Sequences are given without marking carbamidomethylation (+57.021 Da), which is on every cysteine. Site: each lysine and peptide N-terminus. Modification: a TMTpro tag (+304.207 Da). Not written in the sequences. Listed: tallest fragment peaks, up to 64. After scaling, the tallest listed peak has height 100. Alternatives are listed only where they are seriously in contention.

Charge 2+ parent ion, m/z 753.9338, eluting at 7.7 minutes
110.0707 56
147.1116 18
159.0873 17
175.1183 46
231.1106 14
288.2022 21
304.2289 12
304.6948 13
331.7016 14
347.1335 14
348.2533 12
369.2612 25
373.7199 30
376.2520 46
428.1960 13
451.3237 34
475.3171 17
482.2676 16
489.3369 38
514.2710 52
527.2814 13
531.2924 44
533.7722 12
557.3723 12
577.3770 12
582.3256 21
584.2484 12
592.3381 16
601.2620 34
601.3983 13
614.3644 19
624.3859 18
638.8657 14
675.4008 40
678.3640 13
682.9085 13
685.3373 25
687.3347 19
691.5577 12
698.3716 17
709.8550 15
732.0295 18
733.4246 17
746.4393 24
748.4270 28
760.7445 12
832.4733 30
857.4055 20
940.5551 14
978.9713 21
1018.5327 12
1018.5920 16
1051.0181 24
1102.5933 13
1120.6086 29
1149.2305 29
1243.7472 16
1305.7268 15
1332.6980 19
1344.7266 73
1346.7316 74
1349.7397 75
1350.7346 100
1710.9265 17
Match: ALGEACTIVLR, probability 99%
Calculated monoisotopic mass: 1505.8560 Da | Error: -2.0 ppm | Explained intensity: 22% | From protein: T-complex protein 1 subunit beta (CCT2, P78371) | Protein positions: 366-376 | Taxon: Homo sapiens | Measured neutral mass: 1505.853 Da | Cleavage: one end was not made by the enzyme | Residues whose order the peaks leave open: G3-E4, T7-I8
Peak annotations:
  175.1183 y1
  288.2022 y2
  348.2533 a1
  369.2612 y3-H2O
  376.2520 b1
  489.3369 b2
  601.3983 y5
  675.4008 b4
  746.4393 b5
  832.4733 y7
  1018.5327 y9
  1102.5933 b8-H2O
  1120.6086 b8

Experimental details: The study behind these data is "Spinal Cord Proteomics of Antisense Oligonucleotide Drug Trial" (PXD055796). This sample is of Homo sapiens origin. Sample details: run type: fraction series; material: spinal cord tissue; extract: high-pH reversed-phase peptide fraction; fraction: 87. The proteins had been digested by trypsin. The instrument was Orbitrap Astral, and the fragmentation method was HCD.